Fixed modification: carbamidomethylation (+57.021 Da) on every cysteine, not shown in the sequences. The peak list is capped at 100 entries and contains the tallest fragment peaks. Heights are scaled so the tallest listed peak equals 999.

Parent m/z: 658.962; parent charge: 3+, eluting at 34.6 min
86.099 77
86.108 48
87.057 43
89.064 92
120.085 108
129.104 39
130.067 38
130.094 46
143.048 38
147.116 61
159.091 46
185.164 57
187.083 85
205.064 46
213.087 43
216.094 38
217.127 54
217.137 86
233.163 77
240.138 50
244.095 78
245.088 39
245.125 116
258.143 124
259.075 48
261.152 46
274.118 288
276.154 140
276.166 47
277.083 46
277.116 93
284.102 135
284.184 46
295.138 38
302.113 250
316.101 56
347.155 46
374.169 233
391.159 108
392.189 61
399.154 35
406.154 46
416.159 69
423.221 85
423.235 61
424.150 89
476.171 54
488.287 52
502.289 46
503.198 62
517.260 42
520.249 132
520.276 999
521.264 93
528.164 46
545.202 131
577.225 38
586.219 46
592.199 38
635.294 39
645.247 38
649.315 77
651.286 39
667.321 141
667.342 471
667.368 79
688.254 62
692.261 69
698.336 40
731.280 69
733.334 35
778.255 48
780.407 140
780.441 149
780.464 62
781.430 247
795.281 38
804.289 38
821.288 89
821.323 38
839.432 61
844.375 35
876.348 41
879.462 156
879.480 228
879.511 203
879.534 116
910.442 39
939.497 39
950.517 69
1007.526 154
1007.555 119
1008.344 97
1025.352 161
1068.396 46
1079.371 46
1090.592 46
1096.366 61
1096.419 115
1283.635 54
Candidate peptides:
#1 DWNEFEM(+15.99)GAVLFPFEK | 99%
Modifications: oxidation on M7 | Formula: C93H127N19O27S | Calculated mass: 1973.8870 Da | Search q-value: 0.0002 | Precursor neutral mass: 1973.864 Da | Stretches of unproven order: D1-W2, E15-K16
Annotated peaks: 520.28 (y4) | 667.34 (y5) | 274.12 (a2) | 302.11 (b2) | 374.17 (int PFE) | 879.51 (y7) | 1025.35 (b8) | 780.44 (y6) | 276.15 (y2) | 284.10 (b2-18) | 545.20 (b4) | 258.14 (y2-18) | 1007.56 (y9) | 1096.42 (b9) | 391.16 (int NEF) | 1008.34 (b8-17) | 277.12 (int EF) | 424.15 (int FEM(+15.99)) | 423.22 (y3) | 244.10 (int NE) | 416.16 (b3) | 692.26 (b5) | 950.52 (y8) | 1283.64 (y11) | 259.08 (int EM(+15.99)-18) | 1090.59 (y10-64) | 159.09 (imm(W)) | 205.06 (int M(+15.99)G) | 277.08 (int EM(+15.99)) | 528.16 (b4-17) | 1079.37 (b9-17) | 87.06 (imm(N)) | 130.07 (y2-17(2+)) | 804.29 (b6-17) | 821.32 (b6)

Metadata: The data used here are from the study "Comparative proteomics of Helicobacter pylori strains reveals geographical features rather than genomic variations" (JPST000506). Conditions of this sample: organism: Helicobacter pylori. Proteolytic enzyme: trypsin.